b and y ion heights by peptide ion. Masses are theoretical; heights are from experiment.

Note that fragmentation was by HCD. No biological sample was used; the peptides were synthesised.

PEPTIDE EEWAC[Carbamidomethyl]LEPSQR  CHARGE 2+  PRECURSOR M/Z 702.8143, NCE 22
```text
175.119 | 40 <y1>
259.092 | 120 <b2>
390.210 | 30 <y3>
480.732 | 30 <y8^2>
487.262 | 999 <y4>
516.209 | 140 <b4>
573.772 | 420 <y9^2>
616.305 | 470 <y5>
676.240 | 80 <b5>
729.389 | 340 <y6>
789.324 | 100 <b6>
889.420 | 529 <y7>
918.366 | 180 <b7>
960.457 | 360 <y8>
1146.536 | 120 <y9>
```

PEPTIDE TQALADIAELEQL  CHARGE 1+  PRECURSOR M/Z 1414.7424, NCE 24
```text
230.114 | 20 <b2>
260.160 | 30 <y2>
301.151 | 30 <b3>
389.203 | 20 <y3>
414.235 | 60 <b4>
485.272 | 90 <b5>
502.287 | 20 <y4>
600.299 | 260 <b6>
631.330 | 40 <y5>
702.367 | 150 <y6>
713.383 | 549 <b7>
784.420 | 480 <b8>
815.451 | 100 <y7>
913.463 | 999 <b9>
930.478 | 90 <y8>
1001.515 | 70 <y9>
1026.547 | 949 <b10>
1114.599 | 60 <y10>
1155.589 | 919 <b11>
1185.636 | 80 <y11>
1283.648 | 619 <b12>
```

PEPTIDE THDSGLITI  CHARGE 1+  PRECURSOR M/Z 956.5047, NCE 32
```text
233.150 | 30 <y2>
239.114 | 529 <b2>
354.141 | 360 <b3>
441.173 | 130 <b4>
498.194 | 470 <b5>
611.278 | 999 <b6>
724.362 | 360 <b7>
825.410 | 90 <b8>
855.457 | 40 <y8>
```